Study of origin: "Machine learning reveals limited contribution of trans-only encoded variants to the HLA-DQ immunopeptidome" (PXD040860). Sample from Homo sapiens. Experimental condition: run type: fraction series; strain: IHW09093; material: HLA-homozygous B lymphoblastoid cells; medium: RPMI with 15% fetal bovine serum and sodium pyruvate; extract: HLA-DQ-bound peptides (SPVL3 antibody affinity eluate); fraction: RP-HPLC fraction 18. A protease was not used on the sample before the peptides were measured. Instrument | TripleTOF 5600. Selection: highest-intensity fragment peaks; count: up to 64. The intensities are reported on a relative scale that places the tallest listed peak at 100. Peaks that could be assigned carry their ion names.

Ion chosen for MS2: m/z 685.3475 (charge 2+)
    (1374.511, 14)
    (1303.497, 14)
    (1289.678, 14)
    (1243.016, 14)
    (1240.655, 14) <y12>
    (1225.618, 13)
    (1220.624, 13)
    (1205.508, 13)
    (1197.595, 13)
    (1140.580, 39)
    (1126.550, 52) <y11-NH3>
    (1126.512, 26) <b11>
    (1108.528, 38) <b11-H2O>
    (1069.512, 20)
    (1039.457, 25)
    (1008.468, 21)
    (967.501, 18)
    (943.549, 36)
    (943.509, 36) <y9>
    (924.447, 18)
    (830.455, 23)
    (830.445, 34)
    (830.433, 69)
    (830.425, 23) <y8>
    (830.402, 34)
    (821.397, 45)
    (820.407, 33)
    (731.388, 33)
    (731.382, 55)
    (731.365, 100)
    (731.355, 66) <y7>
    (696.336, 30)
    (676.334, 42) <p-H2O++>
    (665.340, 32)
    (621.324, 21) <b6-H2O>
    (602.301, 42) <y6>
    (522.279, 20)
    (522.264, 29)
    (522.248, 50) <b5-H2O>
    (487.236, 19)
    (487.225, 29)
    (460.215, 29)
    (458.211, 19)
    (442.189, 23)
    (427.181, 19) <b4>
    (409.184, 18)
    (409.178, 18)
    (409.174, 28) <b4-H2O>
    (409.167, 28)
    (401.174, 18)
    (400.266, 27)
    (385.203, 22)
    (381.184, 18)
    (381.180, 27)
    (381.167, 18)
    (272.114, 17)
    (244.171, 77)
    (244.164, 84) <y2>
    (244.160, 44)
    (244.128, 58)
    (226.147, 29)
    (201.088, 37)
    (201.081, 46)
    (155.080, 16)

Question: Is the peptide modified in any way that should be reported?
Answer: No, there is none to report.

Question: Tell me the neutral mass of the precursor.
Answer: 1368.680 Da; that is (m/z − 1.00728) times 2.

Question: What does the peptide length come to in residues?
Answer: Its length is 13 residues.

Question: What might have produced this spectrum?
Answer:
1) EPAELVESDGVPK (prob. 98%)